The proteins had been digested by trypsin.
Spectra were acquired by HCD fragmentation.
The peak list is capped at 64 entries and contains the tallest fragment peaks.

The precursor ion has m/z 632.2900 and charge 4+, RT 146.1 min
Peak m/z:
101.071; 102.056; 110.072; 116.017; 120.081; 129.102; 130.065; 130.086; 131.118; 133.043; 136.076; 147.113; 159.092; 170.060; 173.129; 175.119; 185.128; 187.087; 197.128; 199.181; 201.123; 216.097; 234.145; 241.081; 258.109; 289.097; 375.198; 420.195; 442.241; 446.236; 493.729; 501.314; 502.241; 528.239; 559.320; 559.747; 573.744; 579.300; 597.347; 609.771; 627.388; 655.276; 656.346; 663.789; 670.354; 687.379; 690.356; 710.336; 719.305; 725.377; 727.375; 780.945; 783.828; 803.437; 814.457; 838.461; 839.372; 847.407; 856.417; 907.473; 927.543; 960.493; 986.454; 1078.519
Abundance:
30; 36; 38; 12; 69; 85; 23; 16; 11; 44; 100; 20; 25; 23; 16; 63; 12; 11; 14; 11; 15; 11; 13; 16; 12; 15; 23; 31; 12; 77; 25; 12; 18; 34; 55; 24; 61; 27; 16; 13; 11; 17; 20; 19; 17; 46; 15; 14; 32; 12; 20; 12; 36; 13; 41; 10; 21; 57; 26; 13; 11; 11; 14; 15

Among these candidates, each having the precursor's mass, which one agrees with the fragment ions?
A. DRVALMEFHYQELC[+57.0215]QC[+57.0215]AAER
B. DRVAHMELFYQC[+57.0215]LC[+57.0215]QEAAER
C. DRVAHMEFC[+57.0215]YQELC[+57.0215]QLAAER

C

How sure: secure, 99%
What each peak is:
101.071	immonium Q
102.056	immonium E
110.072	immonium H
120.081	immonium F
133.043	immonium C(cam)
136.076	immonium Y
175.119	y1
185.128	internal LA
258.109	internal QE
289.097	internal C[+57.0215]Q
375.198	y3
420.195	b7^2+
442.241	b4
446.236	y4
493.729	b8^2+
559.320	y5
573.744	b9^2+
579.300	b5
655.276	b10^2+
670.354	y6-NH3
687.379	y6
710.336	b6
719.305	b11^2+
783.828	b12^2+
847.407	y7
960.493	y8
986.454	b8